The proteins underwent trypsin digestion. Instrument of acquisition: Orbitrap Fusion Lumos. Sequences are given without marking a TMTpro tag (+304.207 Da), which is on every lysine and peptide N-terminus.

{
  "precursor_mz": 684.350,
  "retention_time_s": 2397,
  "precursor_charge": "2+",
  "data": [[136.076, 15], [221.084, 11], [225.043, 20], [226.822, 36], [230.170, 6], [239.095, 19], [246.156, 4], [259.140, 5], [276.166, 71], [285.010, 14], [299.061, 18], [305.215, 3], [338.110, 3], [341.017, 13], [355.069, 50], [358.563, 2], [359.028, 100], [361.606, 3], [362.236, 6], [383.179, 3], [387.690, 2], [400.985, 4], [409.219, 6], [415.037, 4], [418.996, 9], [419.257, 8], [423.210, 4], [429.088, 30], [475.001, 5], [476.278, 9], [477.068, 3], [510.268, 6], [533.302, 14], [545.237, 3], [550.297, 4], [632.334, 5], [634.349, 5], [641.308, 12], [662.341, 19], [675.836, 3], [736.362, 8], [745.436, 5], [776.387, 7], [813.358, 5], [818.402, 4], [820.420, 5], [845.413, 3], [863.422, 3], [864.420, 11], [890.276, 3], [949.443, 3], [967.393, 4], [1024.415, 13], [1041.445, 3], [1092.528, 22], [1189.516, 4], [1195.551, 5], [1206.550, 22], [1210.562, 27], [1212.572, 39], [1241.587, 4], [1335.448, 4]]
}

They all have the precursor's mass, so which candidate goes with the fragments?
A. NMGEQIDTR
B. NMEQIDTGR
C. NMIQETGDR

The answer is A. Matched b and y ions per candidate: 9 for A, 4 for B and 4 for C.

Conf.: 0.99
Fragment annotation: y2-NH3 (259.14), y2 (276.17), whole tag (305.22), b1 (419.26), b2 (550.30), y5 (632.33), prec-NH3++ (675.84), b4 (736.36), y7 (818.40), b5 (864.42), y8 (949.44), b7 (1092.53)